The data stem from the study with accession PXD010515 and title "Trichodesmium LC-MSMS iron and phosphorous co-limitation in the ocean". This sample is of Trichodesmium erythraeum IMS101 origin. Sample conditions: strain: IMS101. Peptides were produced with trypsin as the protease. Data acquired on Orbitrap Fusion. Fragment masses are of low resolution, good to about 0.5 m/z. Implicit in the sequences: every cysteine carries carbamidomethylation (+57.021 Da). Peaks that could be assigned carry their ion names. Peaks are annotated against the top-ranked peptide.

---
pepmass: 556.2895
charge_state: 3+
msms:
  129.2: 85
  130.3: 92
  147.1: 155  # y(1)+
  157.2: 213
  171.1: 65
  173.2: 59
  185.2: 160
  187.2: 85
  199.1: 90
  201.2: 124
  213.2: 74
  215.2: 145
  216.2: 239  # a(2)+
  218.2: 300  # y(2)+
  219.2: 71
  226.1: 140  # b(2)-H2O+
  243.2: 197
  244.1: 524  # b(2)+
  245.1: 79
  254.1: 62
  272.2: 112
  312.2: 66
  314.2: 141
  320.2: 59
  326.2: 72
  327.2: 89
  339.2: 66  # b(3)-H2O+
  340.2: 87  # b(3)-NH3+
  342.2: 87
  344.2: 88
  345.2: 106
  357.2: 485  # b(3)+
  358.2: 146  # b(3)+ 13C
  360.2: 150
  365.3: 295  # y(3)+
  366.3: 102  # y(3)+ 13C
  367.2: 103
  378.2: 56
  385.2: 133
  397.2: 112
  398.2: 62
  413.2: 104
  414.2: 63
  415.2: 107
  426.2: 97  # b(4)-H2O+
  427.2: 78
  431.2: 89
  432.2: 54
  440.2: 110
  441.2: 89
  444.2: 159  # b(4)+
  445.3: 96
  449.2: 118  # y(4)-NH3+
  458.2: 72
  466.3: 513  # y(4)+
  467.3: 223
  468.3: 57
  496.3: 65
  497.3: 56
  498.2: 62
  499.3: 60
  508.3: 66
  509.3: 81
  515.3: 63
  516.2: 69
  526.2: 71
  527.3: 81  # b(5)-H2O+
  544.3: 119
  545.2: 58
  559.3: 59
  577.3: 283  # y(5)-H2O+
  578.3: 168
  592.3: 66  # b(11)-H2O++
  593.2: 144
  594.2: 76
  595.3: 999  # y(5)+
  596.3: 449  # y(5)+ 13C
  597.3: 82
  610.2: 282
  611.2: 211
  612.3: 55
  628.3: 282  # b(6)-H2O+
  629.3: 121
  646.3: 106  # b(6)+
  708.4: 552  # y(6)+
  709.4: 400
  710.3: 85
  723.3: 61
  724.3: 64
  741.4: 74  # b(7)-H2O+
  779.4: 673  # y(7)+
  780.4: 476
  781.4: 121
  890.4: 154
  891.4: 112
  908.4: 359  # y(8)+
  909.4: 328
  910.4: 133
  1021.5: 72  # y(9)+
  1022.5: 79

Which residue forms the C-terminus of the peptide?
It is lysine (K).

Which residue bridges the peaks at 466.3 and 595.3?
A difference of 129.0 is observed; it matches glutamate (E), residue mass 129.0.

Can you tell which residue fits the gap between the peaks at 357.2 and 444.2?
Taking the difference yields 87.0, in agreement with serine (S), residue mass 87.0.

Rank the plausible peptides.
#1 NEISTTLEAIETFAK [0.99]

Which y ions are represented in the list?
y1, y2, y3, y4, y5, y6, y7, y8 and y9.